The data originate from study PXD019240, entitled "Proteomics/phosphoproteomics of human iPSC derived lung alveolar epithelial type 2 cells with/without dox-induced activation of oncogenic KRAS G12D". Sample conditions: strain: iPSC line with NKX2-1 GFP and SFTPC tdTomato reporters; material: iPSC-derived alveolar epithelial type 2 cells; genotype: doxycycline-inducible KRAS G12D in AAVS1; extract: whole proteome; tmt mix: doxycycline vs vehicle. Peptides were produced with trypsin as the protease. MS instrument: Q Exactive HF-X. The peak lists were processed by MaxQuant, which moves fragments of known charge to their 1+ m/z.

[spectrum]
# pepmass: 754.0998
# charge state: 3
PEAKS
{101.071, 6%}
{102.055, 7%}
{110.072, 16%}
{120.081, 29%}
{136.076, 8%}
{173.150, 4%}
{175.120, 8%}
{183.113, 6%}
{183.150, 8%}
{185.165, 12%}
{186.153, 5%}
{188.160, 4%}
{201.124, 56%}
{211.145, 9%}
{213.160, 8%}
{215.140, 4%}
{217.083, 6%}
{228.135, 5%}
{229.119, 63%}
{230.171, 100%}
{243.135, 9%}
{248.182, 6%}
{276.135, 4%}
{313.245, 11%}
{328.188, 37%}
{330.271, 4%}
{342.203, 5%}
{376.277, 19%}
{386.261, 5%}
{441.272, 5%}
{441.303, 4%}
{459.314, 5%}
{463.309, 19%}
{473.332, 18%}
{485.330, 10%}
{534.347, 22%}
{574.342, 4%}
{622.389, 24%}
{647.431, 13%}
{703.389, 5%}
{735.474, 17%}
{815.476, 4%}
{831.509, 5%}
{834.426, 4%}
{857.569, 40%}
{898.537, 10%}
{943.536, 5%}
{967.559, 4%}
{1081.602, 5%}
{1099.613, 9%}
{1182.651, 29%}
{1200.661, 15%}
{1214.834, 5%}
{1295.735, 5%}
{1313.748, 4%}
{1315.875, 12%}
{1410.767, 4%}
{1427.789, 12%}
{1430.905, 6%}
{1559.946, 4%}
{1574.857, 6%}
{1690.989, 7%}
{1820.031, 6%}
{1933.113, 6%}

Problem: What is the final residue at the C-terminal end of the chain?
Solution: That is lysine (K).

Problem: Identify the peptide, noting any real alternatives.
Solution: DIVIEMEDTK[TMT6plex]PLLASK[TMT6plex] (confidence 0.99)

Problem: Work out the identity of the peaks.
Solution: 102.055 immonium E, 201.124 a2, 229.119 b2, 230.171 cleaved tag, 328.188 b3, 342.203 int. VIE, 376.277 y1, 441.272 b4, 463.309 y2, 534.347 y3, 574.342 int. DTK[TMT6plex], 647.431 y4, 703.389 int. EDTK[TMT6plex], 857.569 y6, 1214.834 y7, 1315.875 y8, 1430.905 y9, 1559.946 y10, 1690.989 y11, 1820.031 y12, 1933.113 y13